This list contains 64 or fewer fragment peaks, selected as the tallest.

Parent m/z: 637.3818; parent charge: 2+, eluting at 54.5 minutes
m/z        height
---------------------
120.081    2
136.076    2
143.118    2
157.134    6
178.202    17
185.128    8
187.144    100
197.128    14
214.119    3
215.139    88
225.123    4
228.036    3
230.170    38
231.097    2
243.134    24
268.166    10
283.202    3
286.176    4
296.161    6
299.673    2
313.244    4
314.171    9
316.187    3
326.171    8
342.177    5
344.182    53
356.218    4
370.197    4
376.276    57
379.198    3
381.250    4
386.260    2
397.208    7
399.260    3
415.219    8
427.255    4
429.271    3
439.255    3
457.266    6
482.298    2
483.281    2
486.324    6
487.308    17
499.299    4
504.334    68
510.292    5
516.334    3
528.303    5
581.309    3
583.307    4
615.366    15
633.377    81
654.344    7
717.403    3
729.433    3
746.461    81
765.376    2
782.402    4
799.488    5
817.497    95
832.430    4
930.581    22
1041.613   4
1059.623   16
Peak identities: 157.134 = IA-28 internal, 185.128 = IA internal, 187.144 = a(2), 197.128 = b(2)-18, 215.139 = b(2), 225.123 = LE-18 internal, 230.170 = whole tag, 243.134 = LE internal, 296.161 = EIA-18 internal, 314.171 = EIA internal, 316.187 = a(3), 326.171 = b(3)-18, 344.182 = b(3), 356.218 = LEI internal, 376.276 = y(1), 427.255 = LEIA internal, 429.271 = a(4), 439.255 = b(4)-18, 457.266 = b(4), 486.324 = y(2)-18, 487.308 = y(2)-17, 504.334 = y(2), 510.292 = b(5)-18, 528.303 = b(5), 615.366 = y(3)-18, 633.377 = y(3), 729.433 = y(4)-17, 746.461 = y(4), 799.488 = y(5)-18, 817.497 = y(5), 930.581 = y(6), 1041.613 = y(7)-18, 1059.623 = y(7)
Best candidate: TLEIALEQK[TMT6plex] - 99%
Modifications: a TMT 6/10/11-plex tag on K9
Precursor error: -0.1 ppm
Explained intensity: 87%
Source protein: ELKS/Rab6-interacting/CAST family member 1 (Erc1, Q99MI1)
Residues: 698-706
Taxon: Mus musculus
Measured neutral mass: 1272.749 Da
Order not shown by the fragments: T1-L2

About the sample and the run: Sampled organism(s): Mus musculus. Conditions of this sample: run type: fraction series; material: liver; genotype: Hlcs floxed; time: 24 h fasted; tmt mix: eGFP-injected control and iCre-injected Hlcs liver knockout; fraction: 19. The proteins had been digested by trypsin. Acquired on Orbitrap Fusion Lumos with HCD.